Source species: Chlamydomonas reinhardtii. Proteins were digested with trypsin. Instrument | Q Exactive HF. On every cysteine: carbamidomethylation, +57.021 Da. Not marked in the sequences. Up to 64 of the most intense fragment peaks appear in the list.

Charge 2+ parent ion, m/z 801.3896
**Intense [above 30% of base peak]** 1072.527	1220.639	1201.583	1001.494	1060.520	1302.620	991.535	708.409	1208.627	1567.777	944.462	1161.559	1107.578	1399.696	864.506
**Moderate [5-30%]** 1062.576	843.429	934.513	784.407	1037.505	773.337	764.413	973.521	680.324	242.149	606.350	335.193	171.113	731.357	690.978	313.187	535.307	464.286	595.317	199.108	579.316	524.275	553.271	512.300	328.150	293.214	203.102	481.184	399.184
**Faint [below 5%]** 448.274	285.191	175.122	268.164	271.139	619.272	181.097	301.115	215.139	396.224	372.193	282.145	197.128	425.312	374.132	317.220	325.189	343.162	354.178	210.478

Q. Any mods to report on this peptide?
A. None to report.

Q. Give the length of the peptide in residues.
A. A total of 15 residues.

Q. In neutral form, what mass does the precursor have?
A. Computed: 1600.765 Da. Method: (m/z − 1.00728) × 2.

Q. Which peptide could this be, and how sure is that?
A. TTPTEAGTTYDFAVK
Confidence in the match: secure

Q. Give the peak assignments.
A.
ion	m/z
b2	203.102
b3-H2O	282.145
y3	317.220
int(PTE)	328.150
y4	464.286
y5	579.316
y7	843.429
y8	944.462
y9	1001.494
y10	1072.527
y11	1201.583
y12	1302.620
y13	1399.696

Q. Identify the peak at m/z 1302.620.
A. Assignment for m/z 1302.620: y12, i.e. the last 12 residues (TEAGTTYDFAVK), charge 1+.

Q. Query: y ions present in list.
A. y3, y4, y5, y7, y8, y9, y10, y11, y12 and y13.

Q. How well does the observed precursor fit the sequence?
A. The calculated value is m/z 801.3883, and the resulting error is +1.6 ppm.